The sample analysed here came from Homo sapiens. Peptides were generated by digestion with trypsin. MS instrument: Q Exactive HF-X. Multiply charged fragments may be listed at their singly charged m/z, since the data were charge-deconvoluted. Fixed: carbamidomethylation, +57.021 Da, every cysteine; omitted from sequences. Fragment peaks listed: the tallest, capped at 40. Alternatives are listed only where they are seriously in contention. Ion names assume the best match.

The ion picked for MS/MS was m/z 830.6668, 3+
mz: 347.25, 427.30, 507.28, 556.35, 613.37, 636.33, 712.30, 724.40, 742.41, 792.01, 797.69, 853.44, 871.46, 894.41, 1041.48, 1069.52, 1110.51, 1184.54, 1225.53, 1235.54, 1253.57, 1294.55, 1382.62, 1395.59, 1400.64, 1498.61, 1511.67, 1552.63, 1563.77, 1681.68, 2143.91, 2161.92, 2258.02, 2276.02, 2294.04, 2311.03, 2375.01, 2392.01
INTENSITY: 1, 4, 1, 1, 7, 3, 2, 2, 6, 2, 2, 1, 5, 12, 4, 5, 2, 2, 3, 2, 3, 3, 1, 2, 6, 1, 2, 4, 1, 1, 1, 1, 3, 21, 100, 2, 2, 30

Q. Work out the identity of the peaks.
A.
ion	m/z
b3	347.25
y4	427.30
b4	507.28
y5	556.35
y6	613.37
b5	636.33
y7-18	724.40
y7	742.41
y8-18	853.44
y8	871.46
b7	894.41
b8	1041.48
y10-98	1069.52
b9-98	1110.51
y11-98	1184.54
b10-98	1225.53
y13-98	1498.61

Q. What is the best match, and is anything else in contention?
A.
1) R(+6)IACEEEFS(ph)DS(ph)EEEGEGGR(+6)K(+4), probability 0.99